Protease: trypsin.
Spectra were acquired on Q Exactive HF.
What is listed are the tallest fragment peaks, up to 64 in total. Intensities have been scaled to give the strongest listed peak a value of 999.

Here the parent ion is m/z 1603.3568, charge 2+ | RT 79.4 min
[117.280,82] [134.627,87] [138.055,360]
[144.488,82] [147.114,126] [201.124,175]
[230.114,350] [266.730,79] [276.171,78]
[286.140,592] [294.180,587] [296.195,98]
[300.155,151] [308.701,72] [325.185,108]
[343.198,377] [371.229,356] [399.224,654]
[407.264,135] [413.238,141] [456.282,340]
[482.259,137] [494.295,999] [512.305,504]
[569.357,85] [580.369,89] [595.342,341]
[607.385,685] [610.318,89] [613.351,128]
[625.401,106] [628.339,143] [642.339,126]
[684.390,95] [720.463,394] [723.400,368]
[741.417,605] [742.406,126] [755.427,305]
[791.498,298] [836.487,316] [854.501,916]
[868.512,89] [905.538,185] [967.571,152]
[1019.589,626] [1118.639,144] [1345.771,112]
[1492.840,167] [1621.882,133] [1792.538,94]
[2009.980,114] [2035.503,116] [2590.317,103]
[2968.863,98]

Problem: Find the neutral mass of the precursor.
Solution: Subtract 1.00728 from the m/z and multiply the result by 2: 3204.699 Da.

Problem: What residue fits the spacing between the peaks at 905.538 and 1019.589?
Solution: That is a gap of 114.051, so it matches asparagine (N) (residue mass 114.043).

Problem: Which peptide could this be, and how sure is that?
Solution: VADILTQLLQTDDSAEFNLVNNALLSIFK (99%)

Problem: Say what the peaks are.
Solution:
y1	147.114
internal LS	201.124
internal TQ	230.114
y2-H2O	276.171
b3	286.140
y2	294.180
internal ADI	300.155
internal LTQ-H2O	325.185
internal LTQ	343.198
a4	371.229
b4	399.224
y3	407.264
internal ADIL	413.238
internal ILTQ	456.282
y4	494.295
b5	512.305
b6-H2O	595.342
y5	607.385
b6	613.351
y6	720.463
b7-H2O	723.400
b7	741.417
y7	791.498
b8-H2O	836.487
b8	854.501
y8	905.538
b9	967.571
y9	1019.589
y10	1118.639
y12	1345.771
y13	1492.840
y14	1621.882
y18	2009.980

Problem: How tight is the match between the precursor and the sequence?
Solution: The mass error is +2.3 ppm, as the calculated m/z is 1603.3532.